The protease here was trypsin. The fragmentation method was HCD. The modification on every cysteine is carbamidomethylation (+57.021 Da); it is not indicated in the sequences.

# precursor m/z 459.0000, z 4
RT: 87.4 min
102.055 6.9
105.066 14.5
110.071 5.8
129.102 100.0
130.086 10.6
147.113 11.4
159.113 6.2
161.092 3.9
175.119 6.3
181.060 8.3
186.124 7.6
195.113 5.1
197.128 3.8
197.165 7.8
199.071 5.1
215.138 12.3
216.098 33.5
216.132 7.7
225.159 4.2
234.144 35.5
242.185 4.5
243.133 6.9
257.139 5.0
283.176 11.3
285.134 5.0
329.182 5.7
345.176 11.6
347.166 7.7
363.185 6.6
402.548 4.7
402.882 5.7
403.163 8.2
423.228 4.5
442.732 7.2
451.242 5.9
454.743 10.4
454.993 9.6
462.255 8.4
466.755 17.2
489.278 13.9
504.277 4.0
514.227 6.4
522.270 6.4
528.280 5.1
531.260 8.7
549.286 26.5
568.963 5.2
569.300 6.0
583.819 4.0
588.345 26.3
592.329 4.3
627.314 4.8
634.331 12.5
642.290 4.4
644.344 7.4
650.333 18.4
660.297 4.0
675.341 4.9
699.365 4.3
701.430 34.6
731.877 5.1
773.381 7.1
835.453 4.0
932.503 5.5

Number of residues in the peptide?
A total of 16 residues.

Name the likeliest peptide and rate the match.
KLECLKEPGKTSVESK
P(correct): 0.99
Also possible: none

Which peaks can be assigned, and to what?
147.113  y_1
234.144  y_2
363.185  y_3
462.255  y_4
549.286  y_5
650.333  y_6
835.453  y_8
932.503  y_9
466.755  y_9 2+
731.877  y_13 2+
568.963  y_15 3+
242.185  b_2
531.260  b_4
644.344  b_5
451.242  b_7 2+
528.280  b_9 2+
592.329  b_10 2+
129.102  y_1-H2O
130.086  y_1-NH3
216.132  y_2-H2O
345.176  y_3-H2O
522.270  y_10-H2O 2+
225.159  b_2-NH3
514.227  b_4-NH3
627.314  b_5-NH3
442.732  b_7-NH3 2+
583.819  b_10-NH3 2+
634.331  b_11-NH3 2+
454.743  precursor-NH3 4+
283.176  int PGK
403.163  int LEC
102.055  E immonium
454.993  precursor-NH3 4+ 13C
569.300  y_15 3+ 13C

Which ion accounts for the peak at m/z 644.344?
That's b_5 at m/z 644.344, in other words the first 5 residues (KLECL), charge 1+.

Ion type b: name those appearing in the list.
b2, b4, b5, b7, b9 and b10.